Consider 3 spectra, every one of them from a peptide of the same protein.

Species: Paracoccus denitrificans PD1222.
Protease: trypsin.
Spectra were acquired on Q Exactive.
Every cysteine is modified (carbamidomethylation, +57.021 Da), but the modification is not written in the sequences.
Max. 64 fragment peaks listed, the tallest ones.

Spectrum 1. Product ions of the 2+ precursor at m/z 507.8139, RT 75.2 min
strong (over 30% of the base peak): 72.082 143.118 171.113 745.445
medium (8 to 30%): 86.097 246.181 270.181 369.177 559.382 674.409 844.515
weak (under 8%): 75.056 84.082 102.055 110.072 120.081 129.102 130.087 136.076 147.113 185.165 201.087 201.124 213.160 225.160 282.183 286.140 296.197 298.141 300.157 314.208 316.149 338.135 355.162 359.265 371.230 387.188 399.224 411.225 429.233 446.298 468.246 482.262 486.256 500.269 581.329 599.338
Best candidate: GIVADLSIVK (confident)
Interpreted peaks:
| m/z | ion |
|---|---|
| 72.082 | imm(V) |
| 84.082 | imm(K-NH3) |
| 86.097 | imm(L/I) |
| 129.102 | y1-H2O |
| 130.087 | y1-NH3 |
| 143.118 | a2 |
| 147.113 | y1 |
| 171.113 | b2 |
| 185.165 | internal IV-CO |
| 201.124 | internal LS |
| 213.160 | internal IV |
| 246.181 | y2 |
| 270.181 | b3 |
| 286.140 | internal VAD |
| 296.197 | internal LSI-H2O |
| 298.141 | internal DLS-H2O |
| 300.157 | internal ADL |
| 314.208 | internal LSI |
| 316.149 | internal DLS |
| 359.265 | y3 |
| 387.188 | internal ADLS |
| 399.224 | internal IVAD |
| 429.233 | internal DLSI |
| 446.298 | y4 |
| 559.382 | y5 |
| 674.409 | y6 |
| 745.445 | y7 |
| 844.515 | y8 |

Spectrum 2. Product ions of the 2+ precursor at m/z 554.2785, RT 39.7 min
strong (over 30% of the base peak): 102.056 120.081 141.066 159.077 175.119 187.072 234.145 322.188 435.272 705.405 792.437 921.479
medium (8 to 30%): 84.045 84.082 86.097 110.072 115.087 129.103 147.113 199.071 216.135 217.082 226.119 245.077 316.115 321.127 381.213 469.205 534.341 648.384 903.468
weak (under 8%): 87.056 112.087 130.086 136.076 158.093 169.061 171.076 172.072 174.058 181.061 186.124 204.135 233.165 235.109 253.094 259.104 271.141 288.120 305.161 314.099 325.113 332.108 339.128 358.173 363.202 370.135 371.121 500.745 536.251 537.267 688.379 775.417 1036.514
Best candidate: ADESGNVIFR (probable)
Interpreted peaks:
| m/z | ion |
|---|---|
| 84.045 | imm(E-H2O) |
| 86.097 | imm(L/I) |
| 87.056 | imm(N) |
| 102.056 | imm(E) |
| 112.087 | imm(R-NH3) |
| 120.081 | imm(F) |
| 158.093 | y1-NH3 |
| 159.077 | a2 |
| 169.061 | b2-H2O |
| 172.072 | internal GN |
| 175.119 | y1 |
| 187.072 | b2 |
| 199.071 | internal ES-H2O |
| 217.082 | internal ES |
| 245.077 | internal DE |
| 259.104 | internal SGN |
| 271.141 | internal GNV |
| 288.120 | a3 |
| 305.161 | y2-NH3 |
| 314.099 | internal DES-H2O |
| 316.115 | b3 |
| 322.188 | y2 |
| 332.108 | internal DES |
| 358.173 | internal SGNV |
| 435.272 | y3 |
| 534.341 | y4 |
| 648.384 | y5 |
| 688.379 | y6-NH3 |
| 705.405 | y6 |
| 775.417 | y7-NH3 |
| 792.437 | y7 |
| 903.468 | y8-H2O |
| 921.479 | y8 |
| 1036.514 | y9 |

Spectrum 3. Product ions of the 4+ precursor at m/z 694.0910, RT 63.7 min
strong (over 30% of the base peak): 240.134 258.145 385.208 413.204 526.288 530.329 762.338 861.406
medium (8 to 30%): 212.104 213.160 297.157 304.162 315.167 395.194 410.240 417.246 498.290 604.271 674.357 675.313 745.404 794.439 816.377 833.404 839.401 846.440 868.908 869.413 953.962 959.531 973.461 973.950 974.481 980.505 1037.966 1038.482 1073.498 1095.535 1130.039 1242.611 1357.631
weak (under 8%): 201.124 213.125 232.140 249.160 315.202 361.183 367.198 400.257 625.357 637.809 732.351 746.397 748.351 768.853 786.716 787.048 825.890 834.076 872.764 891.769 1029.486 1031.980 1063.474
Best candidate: TGVGTVIAEGKEHHDFDGETYILER (confident)
Interpreted peaks:
| m/z | ion |
|---|---|
| 240.134 | b3-H2O |
| 258.145 | b3 |
| 297.157 | b4-H2O |
| 304.162 | y2 |
| 315.167 | b4 |
| 417.246 | y3 |
| 530.329 | y4 |
| 786.716 | y20^3 |
| 787.048 | y20^3+i |
| 794.439 | y6 |
| 816.377 | y13^2 |
| 839.401 | y22^3 |
| 973.461 | y16^2 |
| 980.505 | y8 |
| 1031.980 | b20-H2O^2 |
| 1037.966 | y17^2 |
| 1073.498 | y18^2 |
| 1095.535 | y9 |
| 1130.039 | y19^2 |
| 1242.611 | y10 |
| 1357.631 | y11 |

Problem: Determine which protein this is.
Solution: 3-oxoacid CoA-transferase, A subunit (Pden_4683, A1BB50).

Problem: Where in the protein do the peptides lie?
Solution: TGVGTVIAEGKEHHDFDGETYILER (125-149), GIVADLSIVK (150-159), ADESGNVIFR (163-172).

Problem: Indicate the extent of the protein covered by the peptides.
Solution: The covered part amounts to 45 of 245 residues (18%).